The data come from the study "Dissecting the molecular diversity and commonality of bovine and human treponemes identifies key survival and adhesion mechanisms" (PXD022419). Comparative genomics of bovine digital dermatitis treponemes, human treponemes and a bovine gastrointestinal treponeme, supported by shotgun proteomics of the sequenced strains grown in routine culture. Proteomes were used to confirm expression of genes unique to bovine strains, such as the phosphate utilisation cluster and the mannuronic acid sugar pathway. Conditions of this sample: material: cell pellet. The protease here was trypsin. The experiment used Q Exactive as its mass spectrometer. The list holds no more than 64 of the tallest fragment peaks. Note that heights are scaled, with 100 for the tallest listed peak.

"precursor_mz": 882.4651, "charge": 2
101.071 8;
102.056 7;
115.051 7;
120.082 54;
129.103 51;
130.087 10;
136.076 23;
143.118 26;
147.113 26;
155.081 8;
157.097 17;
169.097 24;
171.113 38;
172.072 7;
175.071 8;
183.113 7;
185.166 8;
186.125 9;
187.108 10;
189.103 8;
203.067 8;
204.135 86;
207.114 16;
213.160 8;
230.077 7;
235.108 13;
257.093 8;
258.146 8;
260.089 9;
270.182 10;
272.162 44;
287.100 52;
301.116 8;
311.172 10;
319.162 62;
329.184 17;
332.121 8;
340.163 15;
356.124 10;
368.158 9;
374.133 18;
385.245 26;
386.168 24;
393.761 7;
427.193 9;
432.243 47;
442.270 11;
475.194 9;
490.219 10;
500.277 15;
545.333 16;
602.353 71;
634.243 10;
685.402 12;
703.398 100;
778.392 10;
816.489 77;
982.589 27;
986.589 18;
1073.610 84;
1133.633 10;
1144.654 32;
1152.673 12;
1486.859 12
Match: VGGGDSFASGIITGLLDGK
Match confidence: 99%
Could also be: none
Calculated monoisotopic mass: 1762.9101 Da
Precursor error: +3.1 ppm
Backbone bonds with an ion: 13 of 18
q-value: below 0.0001
Protein: Kinase, PfkB family (FUT82_03075, A0A0B7GU92)
Location: 278-296
Stretches of unproven order: V1-G2, G3-D5, S6-F7, G10-I11
Labelled peaks:
115.05	internal GG
120.08	Imm-F
129.10	a2
130.09	y1-NH3
143.12	internal GI-CO
147.11	y1
157.10	b2
171.11	internal GI
172.07	internal GGG
175.07	internal DS-CO
186.13	a3
187.11	y2-NH3
203.07	internal DS
204.14	y2
207.11	internal SF-CO
230.08	internal GGD
235.11	internal SF
258.15	internal SGI
260.09	internal GDS
272.16	internal ITG
287.10	internal GGGD
319.16	y3
329.18	internal ASGI
368.16	b5-H2O
385.25	internal GIIT
386.17	b5
432.24	y4
545.33	y5
602.35	y6
703.40	y7
816.49	y8
986.59	y10
1073.61	y11
1144.65	y12